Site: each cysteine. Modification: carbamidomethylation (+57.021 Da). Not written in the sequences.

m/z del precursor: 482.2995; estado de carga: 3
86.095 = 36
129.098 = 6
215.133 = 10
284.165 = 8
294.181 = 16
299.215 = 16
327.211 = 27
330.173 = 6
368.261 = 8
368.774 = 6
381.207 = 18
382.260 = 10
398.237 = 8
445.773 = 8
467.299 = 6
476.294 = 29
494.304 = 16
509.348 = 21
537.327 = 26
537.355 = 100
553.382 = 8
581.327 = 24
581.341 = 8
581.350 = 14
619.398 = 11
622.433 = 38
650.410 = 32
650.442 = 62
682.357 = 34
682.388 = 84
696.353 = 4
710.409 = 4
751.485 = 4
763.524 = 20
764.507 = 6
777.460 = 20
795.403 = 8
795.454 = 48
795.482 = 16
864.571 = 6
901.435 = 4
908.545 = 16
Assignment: GRIPLLLTSLSFK
Est. probability: 99%
Other possibilities: nothing close
Mods: none | Formula: C68H117N17O17 | Calculated monoisotopic mass: 1443.8813 Da | Error: -3.2 ppm | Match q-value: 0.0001 | Protein match: Protein RRP5 homolog (PDCD11, Q14690) | Observed mass: 1443.877 Da | Residues the ladder does not order: G1-I3, P4-L5, F12-K13
Ion assignments:
294.181 → y2
381.207 → y3
494.304 → y4
581.327 → y5
682.388 → y6
795.454 → y7
398.237 → y7++
908.545 → y8
327.211 → b3
537.355 → b5
650.442 → b6
763.524 → b7
382.260 → b7++
864.571 → b8
476.294 → b9++
777.460 → y7-H2O
445.773 → y8-H2O++
467.299 → b9-H2O++
299.215 → a3
86.095 → Imm-L/I

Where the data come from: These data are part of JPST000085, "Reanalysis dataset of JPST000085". Biological source: Homo sapiens. The sample: strain: 585A1 induced pluripotent stem cell line; material: cells. Protease used: trypsin. MS used: TripleTOF 5600.